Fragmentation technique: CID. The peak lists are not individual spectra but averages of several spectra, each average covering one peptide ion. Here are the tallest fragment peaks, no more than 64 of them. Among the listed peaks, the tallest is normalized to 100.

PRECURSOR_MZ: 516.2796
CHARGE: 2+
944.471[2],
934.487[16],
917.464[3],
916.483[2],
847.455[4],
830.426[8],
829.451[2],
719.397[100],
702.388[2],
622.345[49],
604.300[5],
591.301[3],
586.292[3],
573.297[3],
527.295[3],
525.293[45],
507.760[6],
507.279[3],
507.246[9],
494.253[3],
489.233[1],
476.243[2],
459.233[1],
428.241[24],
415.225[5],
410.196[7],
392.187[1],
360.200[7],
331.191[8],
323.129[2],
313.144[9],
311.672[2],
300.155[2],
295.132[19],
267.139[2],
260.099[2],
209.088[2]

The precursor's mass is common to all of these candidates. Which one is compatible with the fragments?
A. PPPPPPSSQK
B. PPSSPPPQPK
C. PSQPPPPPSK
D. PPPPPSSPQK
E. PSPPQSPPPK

Answer: C
Matches (b and y ions) = 1 for A, 1 for B, 13 for C, 2 for D and 4 for E.

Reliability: 99%
Interpreted peaks:
  295.132 b3-H2O
  311.672 y6++
  313.144 b3
  331.191 y3
  360.200 y7++
  392.187 b4-H2O
  410.196 b4
  415.225 y8-H2O++
  428.241 y4
  459.233 y9-NH3++
  476.243 internal PPPPS
  489.233 b5-H2O
  507.246 b5
  507.760 p-NH3++
  525.293 y5
  573.297 internal PPPPPS
  586.292 b6-H2O
  604.300 b6
  622.345 y6
  719.397 y7
  829.451 y8-H2O
  830.426 y8-NH3
  847.455 y8
  916.483 y9-H2O
  917.464 y9-NH3
  934.487 y9